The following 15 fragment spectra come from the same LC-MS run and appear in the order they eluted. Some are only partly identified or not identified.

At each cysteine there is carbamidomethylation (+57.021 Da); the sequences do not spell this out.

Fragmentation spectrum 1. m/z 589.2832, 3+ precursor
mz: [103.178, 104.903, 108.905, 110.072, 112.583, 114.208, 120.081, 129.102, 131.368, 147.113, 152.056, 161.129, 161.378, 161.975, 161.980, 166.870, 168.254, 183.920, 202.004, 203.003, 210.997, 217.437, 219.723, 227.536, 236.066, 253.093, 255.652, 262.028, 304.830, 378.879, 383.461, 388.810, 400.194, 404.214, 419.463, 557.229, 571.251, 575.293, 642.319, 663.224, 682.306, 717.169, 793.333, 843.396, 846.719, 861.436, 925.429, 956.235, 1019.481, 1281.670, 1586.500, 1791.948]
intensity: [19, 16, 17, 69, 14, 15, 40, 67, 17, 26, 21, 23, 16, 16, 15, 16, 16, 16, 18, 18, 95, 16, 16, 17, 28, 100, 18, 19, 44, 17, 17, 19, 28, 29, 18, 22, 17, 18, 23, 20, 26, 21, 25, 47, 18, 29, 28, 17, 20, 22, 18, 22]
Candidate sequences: no peptide assigned

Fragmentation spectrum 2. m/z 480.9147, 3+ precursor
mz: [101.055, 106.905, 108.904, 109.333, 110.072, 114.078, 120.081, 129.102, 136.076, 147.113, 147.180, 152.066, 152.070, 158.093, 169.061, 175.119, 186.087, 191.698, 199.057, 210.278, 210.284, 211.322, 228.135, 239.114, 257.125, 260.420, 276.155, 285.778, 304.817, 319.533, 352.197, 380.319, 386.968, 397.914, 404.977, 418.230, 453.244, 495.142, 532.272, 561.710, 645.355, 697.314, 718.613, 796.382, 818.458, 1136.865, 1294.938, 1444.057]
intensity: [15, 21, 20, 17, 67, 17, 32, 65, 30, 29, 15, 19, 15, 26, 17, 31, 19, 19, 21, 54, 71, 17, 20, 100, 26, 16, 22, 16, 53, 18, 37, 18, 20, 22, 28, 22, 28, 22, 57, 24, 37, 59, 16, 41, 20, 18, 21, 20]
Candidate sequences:
1. THLTEDVINAAEK | 0.99
Modifications: none; Calculated monoisotopic mass: 1439.7256 Da; Explained intensity: 42%; From protein: D-3-phosphoglycerate dehydrogenase (serA, P0A9T2)
Annotation: b2 at 239.114, immonium H at 110.072, y1-H2O at 129.102, b6 at 697.314, y5 at 532.272, b7 at 796.382, b3 at 352.197, y6 at 645.355, y1 at 147.113, b4 at 453.244, internal-NAA at 257.125, y4 at 418.230, y2 at 276.155

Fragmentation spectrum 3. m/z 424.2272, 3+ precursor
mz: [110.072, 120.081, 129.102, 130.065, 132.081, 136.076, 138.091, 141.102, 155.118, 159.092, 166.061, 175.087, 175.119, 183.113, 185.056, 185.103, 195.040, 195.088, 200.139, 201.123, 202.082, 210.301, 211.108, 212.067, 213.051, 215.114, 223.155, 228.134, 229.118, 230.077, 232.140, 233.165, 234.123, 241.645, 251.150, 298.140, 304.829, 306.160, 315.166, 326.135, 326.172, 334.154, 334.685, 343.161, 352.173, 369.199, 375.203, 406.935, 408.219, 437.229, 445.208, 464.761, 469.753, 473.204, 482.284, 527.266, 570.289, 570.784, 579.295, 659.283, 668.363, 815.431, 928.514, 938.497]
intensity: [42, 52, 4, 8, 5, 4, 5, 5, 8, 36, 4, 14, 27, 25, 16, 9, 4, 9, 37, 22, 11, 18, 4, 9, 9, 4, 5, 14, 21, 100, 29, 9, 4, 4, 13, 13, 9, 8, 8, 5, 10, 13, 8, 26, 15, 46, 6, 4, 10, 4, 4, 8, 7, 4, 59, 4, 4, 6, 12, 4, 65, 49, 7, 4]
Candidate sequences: no peptide assigned

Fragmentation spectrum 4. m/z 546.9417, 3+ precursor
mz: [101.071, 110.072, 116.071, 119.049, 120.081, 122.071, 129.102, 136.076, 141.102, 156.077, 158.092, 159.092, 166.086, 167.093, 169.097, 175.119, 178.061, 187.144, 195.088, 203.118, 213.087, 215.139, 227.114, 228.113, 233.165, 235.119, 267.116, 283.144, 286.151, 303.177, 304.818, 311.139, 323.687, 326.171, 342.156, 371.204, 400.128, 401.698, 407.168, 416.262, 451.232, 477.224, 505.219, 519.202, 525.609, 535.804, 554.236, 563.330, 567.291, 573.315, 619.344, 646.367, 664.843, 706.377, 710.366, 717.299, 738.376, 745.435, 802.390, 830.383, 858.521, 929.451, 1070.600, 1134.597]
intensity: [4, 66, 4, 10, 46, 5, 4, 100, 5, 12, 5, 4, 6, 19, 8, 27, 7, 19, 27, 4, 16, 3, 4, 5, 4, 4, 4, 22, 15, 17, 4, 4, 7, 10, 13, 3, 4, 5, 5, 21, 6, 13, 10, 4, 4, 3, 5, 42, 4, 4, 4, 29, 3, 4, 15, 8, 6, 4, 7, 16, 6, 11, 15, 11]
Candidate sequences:
1. YFGHPDLVM(ox)FIQR | 0.99
Modifications: oxidation on M9; Calculated monoisotopic mass: 1637.8024 Da; Explained intensity: 80%; From protein: Penicillin-insensitive murein endopeptidase (mepA, Q8XCQ5)
Annotation: immonium Y at 136.076, immonium H at 110.072, immonium F at 120.081, y4 at 563.330, y5-CH4SO at 646.367, y1 at 175.119, internal-GH at 195.088, a2 at 283.144, y3 at 416.262, internal-GH-CO at 167.093, y2 at 303.177, internal-PD at 213.087, b7 at 830.383, y5 at 710.366, y9-CH4SO at 1070.600, y2-NH3 at 286.151, internal-FGH at 342.156, a4 at 477.224, b8 at 929.451, y9 at 1134.597, internal-PDL at 326.171, b4 at 505.219, b6 at 717.299, a7 at 802.390, y12^2 at 738.376, y7-CH4SO at 858.521, y1-NH3 at 158.092, internal-GHPD at 407.168, immonium Q at 101.071, y6-CH4SO at 745.435, parent-CH4SO^3 at 525.609, b2 at 311.139, y12-CH4SO^2 at 706.377, internal-HP at 235.119, y11^2 at 664.843

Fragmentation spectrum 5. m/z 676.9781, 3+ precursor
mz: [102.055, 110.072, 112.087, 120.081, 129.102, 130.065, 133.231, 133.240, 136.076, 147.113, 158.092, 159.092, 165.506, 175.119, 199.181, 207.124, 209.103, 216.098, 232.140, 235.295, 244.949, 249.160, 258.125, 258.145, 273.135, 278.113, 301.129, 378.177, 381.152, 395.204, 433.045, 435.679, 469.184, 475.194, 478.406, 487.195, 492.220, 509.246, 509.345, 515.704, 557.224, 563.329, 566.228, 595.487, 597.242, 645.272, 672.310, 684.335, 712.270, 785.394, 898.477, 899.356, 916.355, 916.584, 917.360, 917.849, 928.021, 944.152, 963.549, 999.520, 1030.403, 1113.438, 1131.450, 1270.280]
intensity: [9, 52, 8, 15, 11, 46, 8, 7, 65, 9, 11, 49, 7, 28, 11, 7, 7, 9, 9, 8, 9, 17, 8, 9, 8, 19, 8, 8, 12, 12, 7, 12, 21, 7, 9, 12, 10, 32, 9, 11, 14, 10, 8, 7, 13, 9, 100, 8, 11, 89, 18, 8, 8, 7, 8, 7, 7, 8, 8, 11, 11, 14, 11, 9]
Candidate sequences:
1. EGYHQDWNTLIYNYGR | 0.99
Modifications: none; Calculated monoisotopic mass: 2027.9126 Da; Explained intensity: 70%; From protein: 1,4-alpha-glucan branching enzyme GlgB (glgB, Q8X6X6)
Annotation: y5 at 672.310, y6 at 785.394, immonium Y at 136.076, immonium H at 110.072, immonium W at 159.092, y4 at 509.246, y1 at 175.119, b4-H2O at 469.184, internal-YN at 278.113, y7 at 898.477, b9-H2O at 1113.438, b9-H2O^2 at 557.224, b5-H2O at 597.242, internal-HQD at 381.152, b4 at 487.195, y3 at 395.204, b9 at 1131.450, b6-H2O at 712.270, y8 at 999.520, b8 at 1030.403, y1-NH3 at 158.092, b8^2 at 515.704, y4-NH3 at 492.220, internal-NT at 216.098, a1 at 102.055, y2 at 232.140, immonium R-NH3 at 112.087, b9^2 at 566.228, y3-NH3 at 378.177, internal-YH at 301.129, b7 isotope at 917.360, internal-YH-CO at 273.135, b7 at 916.355

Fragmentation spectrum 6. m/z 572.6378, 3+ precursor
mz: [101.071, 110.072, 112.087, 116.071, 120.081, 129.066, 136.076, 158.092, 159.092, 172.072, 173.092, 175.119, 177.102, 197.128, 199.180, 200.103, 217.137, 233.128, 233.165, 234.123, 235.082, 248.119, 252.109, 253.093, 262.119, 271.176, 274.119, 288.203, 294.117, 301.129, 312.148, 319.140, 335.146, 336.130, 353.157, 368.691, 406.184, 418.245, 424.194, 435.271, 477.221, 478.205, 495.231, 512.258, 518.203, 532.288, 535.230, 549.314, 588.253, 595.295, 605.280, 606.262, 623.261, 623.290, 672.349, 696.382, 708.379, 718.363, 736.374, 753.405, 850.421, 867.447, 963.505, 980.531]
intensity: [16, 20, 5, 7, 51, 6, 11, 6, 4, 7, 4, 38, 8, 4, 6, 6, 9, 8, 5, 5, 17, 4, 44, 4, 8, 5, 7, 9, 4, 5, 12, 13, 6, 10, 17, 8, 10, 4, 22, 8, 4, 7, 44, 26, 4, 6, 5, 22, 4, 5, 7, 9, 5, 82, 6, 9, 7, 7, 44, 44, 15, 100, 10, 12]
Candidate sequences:
1. NHTAAQLINGFNFLR | 0.99
Modifications: none; Calculated monoisotopic mass: 1714.8903 Da; Explained intensity: 85%; From protein: HTH-type transcriptional regulatory protein TyrR (tyrR, P07604)
Annotation: y7 at 867.447, b6 at 623.290, immonium F at 120.081, b7 at 736.374, y6 at 753.405, b2 at 252.109, b5 at 495.231, y1 at 175.119, b4 at 424.194, y4 at 549.314, immonium H at 110.072, b3 at 353.157, b2-NH3 at 235.082, immonium Q at 101.071, y7-NH3 at 850.421, internal-NGF at 319.140, b6^2 at 312.148, y8 at 980.531, b4-H2O at 406.184, b3-NH3 at 336.130, b9 at 963.505, b6-NH3 at 606.262, y5 at 696.382, y2 at 288.203, y3 at 435.271, internal-FN at 262.119, b7^2 at 368.691, a7 at 708.379, b5-NH3 at 478.205, internal-NG at 172.072, b6-H2O at 605.280, b7-H2O at 718.363, y1-NH3 at 158.092, b3-H2O at 335.146, internal-AQ at 200.103, y4-NH3 at 532.288, y2-NH3 at 271.176, a6 at 595.295, immonium R-NH3 at 112.087, internal-FN-CO at 234.123, internal-TA at 173.092, y3-NH3 at 418.245, b5^2 at 248.119, b5-H2O at 477.221

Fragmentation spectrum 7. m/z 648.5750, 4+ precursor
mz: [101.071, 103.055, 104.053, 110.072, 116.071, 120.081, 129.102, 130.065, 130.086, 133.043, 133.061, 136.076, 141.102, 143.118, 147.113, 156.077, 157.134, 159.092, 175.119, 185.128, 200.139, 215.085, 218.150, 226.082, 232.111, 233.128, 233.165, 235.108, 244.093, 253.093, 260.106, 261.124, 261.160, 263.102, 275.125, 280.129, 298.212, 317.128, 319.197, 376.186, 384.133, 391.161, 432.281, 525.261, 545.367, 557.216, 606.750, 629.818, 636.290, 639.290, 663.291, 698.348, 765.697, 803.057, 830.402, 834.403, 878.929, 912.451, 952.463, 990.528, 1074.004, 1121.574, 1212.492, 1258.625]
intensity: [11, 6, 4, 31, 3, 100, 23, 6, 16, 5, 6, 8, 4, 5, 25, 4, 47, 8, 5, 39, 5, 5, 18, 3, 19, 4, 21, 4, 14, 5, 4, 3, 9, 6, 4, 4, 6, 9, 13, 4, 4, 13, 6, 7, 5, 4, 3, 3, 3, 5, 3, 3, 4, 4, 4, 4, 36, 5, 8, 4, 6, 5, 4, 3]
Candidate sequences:
1. LALFDQFPYTHHMECGVLLTAK | 0.99
Modifications: only the fixed ones; Calculated monoisotopic mass: 2590.2712 Da; Explained intensity: 81%; From protein: tRNA/tmRNA (uracil-C(5))-methyltransferase (trmA, Q8X723)
Annotation: immonium F at 120.081, a2 at 157.134, b2 at 185.128, y15^2 at 878.929, immonium H at 110.072, y1 at 147.113, y1-H2O at 129.102, internal-LF-CO at 233.165, y2 at 218.150, y1-NH3 at 130.086, internal-DQ at 244.093, y3 at 319.197, internal-FDQ at 391.161, immonium Q at 101.071, internal-CGV at 317.128, internal-LF at 261.160, y16^2 at 952.463, immonium Y at 136.076, b3 at 298.212, y4 at 432.281, y18^2 at 1074.004, internal-FD at 263.102, y10 at 1121.574, immonium C(cam) at 133.043, y2-H2O at 200.139, y5 at 545.367, internal-LFD at 376.186, immonium M at 104.053, internal-FD-CO at 235.108, y14^2 at 830.402, internal-PY-CO at 233.128, y20^3 at 803.057, internal-HH at 275.125, y9 at 990.528, y11^2 at 629.818, y11 at 1258.625, internal-PYTHH at 636.290, y12^2 at 698.348, internal-PY at 261.124

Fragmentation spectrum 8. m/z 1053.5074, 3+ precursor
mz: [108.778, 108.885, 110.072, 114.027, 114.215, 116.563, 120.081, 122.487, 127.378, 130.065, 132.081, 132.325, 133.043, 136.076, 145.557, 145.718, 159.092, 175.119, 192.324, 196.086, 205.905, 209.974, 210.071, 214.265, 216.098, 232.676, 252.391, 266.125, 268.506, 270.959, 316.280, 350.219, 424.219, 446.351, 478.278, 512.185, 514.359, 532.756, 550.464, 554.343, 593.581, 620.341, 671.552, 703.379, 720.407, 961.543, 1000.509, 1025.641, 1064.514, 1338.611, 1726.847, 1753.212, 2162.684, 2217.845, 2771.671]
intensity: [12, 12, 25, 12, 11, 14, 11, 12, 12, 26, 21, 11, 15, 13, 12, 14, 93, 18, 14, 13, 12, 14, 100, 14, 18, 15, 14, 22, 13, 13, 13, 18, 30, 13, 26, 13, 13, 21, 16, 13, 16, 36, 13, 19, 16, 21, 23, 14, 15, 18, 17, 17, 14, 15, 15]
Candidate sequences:
1. VIHQLEAGICWINTWGESPAEM(ox)PVGGYK | 0.90
Modifications: oxidation on M22; Calculated monoisotopic mass: 3157.5001 Da; Explained intensity: 35%; From protein: Betaine aldehyde dehydrogenase (betB, Q7AH91)
Annotation: immonium W at 159.092, y6 at 620.341, y4 at 424.219, b4 at 478.278, immonium H at 110.072, y10-CH4SO at 1000.509, b9 at 961.543, y10^2 at 532.756, b6-NH3 at 703.379, b3 at 350.219, b6 at 720.407, y10 at 1064.514, immonium C(cam) at 133.043, immonium Y at 136.076

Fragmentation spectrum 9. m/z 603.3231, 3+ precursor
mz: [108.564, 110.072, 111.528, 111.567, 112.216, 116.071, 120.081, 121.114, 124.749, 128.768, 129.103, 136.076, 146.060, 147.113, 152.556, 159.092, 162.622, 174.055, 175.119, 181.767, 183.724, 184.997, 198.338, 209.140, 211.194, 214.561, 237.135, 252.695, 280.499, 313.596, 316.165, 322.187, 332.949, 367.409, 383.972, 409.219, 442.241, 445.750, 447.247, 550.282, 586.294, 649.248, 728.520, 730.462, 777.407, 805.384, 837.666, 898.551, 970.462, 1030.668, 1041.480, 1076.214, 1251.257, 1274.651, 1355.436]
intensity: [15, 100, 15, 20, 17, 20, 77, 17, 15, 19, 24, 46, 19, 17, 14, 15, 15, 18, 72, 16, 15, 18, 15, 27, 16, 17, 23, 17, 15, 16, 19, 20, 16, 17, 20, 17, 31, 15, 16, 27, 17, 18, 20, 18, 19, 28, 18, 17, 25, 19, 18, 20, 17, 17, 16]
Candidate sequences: unidentified

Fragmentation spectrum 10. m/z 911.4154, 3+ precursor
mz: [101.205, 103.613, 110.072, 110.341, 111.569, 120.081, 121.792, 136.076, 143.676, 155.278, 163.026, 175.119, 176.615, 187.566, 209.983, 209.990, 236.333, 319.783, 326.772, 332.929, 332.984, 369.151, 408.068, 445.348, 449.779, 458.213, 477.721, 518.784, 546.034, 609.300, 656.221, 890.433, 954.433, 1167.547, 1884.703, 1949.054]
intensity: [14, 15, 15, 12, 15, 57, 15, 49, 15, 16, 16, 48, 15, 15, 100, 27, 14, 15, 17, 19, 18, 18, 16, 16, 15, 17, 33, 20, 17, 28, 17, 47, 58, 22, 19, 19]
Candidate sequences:
1. GGGNTIEYFVNTTFNYPTM(ox)AEAYR | 0.60
Annotation: y8 at 954.433, immonium F at 120.081, immonium Y at 136.076, y1 at 175.119, y8-CH4SO at 890.433, y8^2 at 477.721, y5 at 609.300, y10-CH4SO at 1167.547, b5-H2O at 369.151

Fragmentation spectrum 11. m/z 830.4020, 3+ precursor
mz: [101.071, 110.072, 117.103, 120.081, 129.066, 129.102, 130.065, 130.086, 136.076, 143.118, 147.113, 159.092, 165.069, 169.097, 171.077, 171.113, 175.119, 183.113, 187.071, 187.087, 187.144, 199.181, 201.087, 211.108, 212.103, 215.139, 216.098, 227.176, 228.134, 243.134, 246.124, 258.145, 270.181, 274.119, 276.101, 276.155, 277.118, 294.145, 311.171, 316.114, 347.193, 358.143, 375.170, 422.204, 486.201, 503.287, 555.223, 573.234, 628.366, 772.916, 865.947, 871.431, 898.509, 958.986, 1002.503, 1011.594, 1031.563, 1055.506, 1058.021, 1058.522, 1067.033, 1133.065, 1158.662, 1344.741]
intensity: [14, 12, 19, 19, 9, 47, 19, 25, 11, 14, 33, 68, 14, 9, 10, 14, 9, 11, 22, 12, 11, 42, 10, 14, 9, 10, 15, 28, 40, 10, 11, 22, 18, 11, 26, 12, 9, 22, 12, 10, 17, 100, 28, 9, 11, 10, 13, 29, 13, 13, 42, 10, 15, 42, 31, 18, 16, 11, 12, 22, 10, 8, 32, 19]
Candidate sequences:
1. (pyro)-QVM(ox)QSWADAEWFLNRPALAEK | 0.99
Modifications: cyclisation to pyroglutamate on the N-terminus and oxidation on M3; Calculated monoisotopic mass: 2488.1845 Da; Explained intensity: 72%; From protein: Aconitate hydratase B (acnB, P36683)
Annotation: b3 at 358.143, immonium W at 159.092, y1-H2O at 129.102, y16^2 at 958.986, y15^2 at 865.947, internal-LN at 228.134, y1 at 147.113, y10 at 1158.662, y17^2 at 1002.503, b5 at 573.234, internal-VM(ox)Q at 375.170, internal-M(ox)Q at 276.101, y1-NH3 at 130.086, y18-NH3^2 isotope at 1058.522, y2-H2O at 258.145, b3-CH4SO at 294.145, internal-AD at 187.071, immonium F at 120.081, y11 at 1344.741, y9 at 1011.594, y3 at 347.193, y8 at 898.509, internal-QS at 216.098, immonium Q at 101.071, b2 at 211.108, b5-H2O at 555.223, y6 at 628.366, y13^2 at 772.916, y2 at 276.155, y18-NH3^2 at 1058.021, internal-SW at 274.119, internal-SW-CO at 246.124, b4 at 486.201, a2 at 183.113, internal-AE at 201.087, internal-DAE at 316.114, b4-CH4SO at 422.204, internal-PA at 169.097

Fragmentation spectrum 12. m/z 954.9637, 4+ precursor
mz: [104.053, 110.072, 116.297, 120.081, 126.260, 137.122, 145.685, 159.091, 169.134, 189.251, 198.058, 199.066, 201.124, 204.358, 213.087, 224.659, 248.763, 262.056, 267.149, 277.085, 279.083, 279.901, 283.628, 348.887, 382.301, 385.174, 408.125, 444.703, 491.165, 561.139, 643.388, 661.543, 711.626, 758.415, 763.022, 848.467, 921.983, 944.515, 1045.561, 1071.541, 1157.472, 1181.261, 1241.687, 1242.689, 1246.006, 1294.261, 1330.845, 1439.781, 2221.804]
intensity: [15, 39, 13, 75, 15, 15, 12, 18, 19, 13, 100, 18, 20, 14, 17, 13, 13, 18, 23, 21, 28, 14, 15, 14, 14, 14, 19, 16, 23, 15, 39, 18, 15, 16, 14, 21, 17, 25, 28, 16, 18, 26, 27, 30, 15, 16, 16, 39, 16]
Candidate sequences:
1. MM(ox)ETVFFALDDAEQLFAHHQPTPVTSVDLLGQGR | 0.50
2. M(ox)METVFFALDDAEQLFAHHQPTPVTSVDLLGQGR | 0.10
Too few site-determining ions to place the modification firmly.
Annotation (best match): immonium F at 120.081, y14 at 1439.781, y6 at 643.388, immonium H at 110.072, y12 isotope at 1242.689, b2 at 279.083, y10 at 1045.561, y12 at 1241.687, y9 at 944.515, b4-H2O at 491.165, b3 at 408.125, y7 at 758.415, immonium M at 104.053

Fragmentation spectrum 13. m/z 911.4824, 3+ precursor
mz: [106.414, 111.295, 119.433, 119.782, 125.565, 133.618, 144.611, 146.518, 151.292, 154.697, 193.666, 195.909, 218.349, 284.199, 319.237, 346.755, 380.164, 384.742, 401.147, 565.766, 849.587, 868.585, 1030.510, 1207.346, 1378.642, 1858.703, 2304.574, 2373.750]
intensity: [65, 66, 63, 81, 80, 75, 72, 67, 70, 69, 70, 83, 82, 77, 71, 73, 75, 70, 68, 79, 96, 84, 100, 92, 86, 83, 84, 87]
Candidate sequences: unknown

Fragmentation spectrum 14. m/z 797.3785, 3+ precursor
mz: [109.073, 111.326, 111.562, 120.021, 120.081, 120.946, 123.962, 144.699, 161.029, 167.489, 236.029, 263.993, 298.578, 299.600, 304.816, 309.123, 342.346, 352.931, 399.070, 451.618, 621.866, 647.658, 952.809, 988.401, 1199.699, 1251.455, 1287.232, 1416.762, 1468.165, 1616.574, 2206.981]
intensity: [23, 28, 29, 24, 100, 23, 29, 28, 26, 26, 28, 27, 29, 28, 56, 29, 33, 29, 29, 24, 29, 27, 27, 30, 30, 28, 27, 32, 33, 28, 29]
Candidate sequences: unassigned

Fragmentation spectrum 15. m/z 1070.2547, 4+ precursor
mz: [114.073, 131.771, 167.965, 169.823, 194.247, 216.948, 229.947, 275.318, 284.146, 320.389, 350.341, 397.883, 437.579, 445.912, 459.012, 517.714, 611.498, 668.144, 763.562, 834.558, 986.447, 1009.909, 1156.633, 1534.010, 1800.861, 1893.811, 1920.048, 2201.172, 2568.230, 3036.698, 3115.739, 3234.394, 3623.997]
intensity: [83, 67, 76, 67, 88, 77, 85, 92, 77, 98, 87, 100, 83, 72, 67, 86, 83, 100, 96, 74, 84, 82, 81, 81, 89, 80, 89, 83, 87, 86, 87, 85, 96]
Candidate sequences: no peptide assigned

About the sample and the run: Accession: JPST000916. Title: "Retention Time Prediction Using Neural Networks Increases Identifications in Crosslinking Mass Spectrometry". Source species: Escherichia coli. The sample: strain: K-12 BW25113; material: cell lysate (soluble high molecular weight proteome); treatment: crosslinked with disuccinimidyl suberate; extract: SEC fractions pooled, SCX and hSAX fractionation; fraction: SCX 18, hSAX 10. Proteolysis was carried out with trypsin. Spectra were acquired on Q Exactive.